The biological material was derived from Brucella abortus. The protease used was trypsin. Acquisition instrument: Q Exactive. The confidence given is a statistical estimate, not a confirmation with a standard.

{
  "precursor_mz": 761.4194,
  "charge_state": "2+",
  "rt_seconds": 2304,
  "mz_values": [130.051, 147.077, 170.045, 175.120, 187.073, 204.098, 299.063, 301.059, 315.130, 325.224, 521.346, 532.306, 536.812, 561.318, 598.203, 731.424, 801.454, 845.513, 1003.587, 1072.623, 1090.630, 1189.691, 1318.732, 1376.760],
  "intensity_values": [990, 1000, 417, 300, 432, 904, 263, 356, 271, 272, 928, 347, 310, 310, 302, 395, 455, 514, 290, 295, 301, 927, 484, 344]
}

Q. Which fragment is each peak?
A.
* 147.077 = y1
* 204.098 = y2
* 325.224 = b3
* 521.346 = b5
* 845.513 = b9
* 1003.587 = b11
* 1090.630 = b12
* 1189.691 = b13
* 1318.732 = b14
* 130.051 = y1-17
* 187.073 = y2-17
* 315.130 = y3-18
* 1072.623 = b12-18
* 536.812 = b12-18^2

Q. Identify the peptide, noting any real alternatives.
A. KPVPVPAGVTGSVEGQ
Confidence in the match: very high, 99%

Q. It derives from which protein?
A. Large ribosomal subunit protein uL6 (rplF, Q57CS3), residues 7 to 22.

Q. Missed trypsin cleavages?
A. Zero missed sites.